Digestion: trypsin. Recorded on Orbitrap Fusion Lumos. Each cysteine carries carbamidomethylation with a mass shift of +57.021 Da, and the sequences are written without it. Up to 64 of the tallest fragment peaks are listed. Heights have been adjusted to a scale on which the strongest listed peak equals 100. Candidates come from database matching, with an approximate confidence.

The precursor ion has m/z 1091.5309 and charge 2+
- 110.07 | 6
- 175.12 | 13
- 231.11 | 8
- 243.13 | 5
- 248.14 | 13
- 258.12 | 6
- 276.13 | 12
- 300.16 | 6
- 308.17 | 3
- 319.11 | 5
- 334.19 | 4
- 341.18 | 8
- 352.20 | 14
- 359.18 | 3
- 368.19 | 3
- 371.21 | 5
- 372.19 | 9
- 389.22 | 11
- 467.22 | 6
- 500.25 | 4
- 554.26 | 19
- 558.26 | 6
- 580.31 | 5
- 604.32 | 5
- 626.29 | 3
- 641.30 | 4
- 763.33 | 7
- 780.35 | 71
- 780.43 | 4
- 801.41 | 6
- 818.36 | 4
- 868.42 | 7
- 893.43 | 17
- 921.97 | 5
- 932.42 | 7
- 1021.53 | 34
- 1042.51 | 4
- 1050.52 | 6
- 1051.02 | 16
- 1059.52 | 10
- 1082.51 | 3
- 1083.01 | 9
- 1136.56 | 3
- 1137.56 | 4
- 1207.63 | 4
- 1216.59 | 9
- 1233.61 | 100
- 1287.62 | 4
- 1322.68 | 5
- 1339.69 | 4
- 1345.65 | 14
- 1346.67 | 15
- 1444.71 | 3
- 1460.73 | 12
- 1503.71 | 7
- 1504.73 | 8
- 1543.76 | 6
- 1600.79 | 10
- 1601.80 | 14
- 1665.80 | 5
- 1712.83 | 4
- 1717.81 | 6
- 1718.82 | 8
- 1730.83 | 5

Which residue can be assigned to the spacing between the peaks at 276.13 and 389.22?
Spacing 113.09 -> leucine or isoleucine (L/I), residue mass 113.08.

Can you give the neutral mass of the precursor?
Subtract 1.00728 from the m/z and multiply the result by 2: 2181.047 Da.

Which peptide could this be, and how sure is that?
QFLEGM[Oxidation]NLPDKLPESYER
Match confidence: secure

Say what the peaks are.
175.12,y1
243.13,internal-LE
248.14,a2
258.12,b2-H2O
276.13,b2
300.16,internal-LEG
319.11,internal-GM[Oxidation]N
341.18,internal-PDK
371.21,b3-H2O
372.19,b3-NH3
389.22,b3
467.22,y3
500.25,b4-H2O
554.26,y4
558.26,b5-NH3
763.33,y6-NH3
780.35,y6
818.36,b7-H2O
893.43,y7
932.42,b8-NH3
1021.53,y8
1082.51,p-H2O^2
1083.01,p-NH3^2
1136.56,y9
1137.56,y9 iso1
1216.59,y10-NH3
1233.61,y10
1460.73,y12
1543.76,y13-CH4SO
1600.79,y14-CH4SO
1601.80,y14-CH4SO iso1

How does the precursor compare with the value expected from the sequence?
theoretical_mz=1091.5279; error=+2.8 ppm.